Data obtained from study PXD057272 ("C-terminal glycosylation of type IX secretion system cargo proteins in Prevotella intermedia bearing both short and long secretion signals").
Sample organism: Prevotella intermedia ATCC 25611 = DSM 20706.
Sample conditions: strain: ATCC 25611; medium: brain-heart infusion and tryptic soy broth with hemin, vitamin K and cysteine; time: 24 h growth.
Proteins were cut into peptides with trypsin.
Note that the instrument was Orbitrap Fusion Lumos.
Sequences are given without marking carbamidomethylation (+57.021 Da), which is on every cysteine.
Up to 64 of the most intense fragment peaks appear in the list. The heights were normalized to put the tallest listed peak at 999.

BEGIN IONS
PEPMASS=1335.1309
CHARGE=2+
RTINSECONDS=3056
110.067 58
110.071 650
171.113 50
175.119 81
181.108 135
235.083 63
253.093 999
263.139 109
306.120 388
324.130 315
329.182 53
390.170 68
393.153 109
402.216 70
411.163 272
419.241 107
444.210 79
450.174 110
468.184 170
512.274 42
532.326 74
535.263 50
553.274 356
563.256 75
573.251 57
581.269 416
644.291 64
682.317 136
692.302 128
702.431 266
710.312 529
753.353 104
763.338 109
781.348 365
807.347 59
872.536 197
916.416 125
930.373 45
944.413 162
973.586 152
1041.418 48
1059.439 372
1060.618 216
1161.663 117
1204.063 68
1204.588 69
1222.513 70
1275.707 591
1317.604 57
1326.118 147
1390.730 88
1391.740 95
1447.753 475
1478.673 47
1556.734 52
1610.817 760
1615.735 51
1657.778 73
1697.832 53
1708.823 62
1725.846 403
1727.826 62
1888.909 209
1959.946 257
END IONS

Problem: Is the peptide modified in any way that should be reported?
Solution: None to report.

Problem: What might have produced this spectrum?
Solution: HDASGLEAYDYGDNTSTGLGLLRPF (99%)

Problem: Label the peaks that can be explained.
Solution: 110.071 is immonium H | 171.113 is internal GL | 235.083 is b2-H2O | 253.093 is b2 | 263.139 is y2 | 306.120 is b3-H2O | 324.130 is b3 | 329.182 is internal ASGL | 393.153 is b4-H2O | 402.216 is y3-NH3 | 411.163 is b4 | 419.241 is y3 | 450.174 is b5-H2O | 468.184 is b5 | 532.326 is y4 | 553.274 is a6 | 563.256 is b6-H2O | 581.269 is b6 | 682.317 is a7 | 692.302 is b7-H2O | 702.431 is y6 | 710.312 is b7 | 753.353 is a8 | 763.338 is b8-H2O | 781.348 is b8 | 872.536 is y8 | 916.416 is a9 | 944.413 is b9 | 973.586 is y9 | 1059.439 is b10 | 1060.618 is y10 | 1161.663 is y11 | 1204.063 is b23(2+) | 1222.513 is b11 | 1275.707 is y12 | 1326.118 is precursor-H2O(2+) | 1390.730 is y13 | 1391.740 is y13+i | 1447.753 is y14 | 1610.817 is y15 | 1708.823 is y16-NH3 | 1725.846 is y16 | 1888.909 is y17 | 1959.946 is y18

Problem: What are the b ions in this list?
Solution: b2, b3, b4, b5, b6, b7, b8, b9, b10, b11 and b23.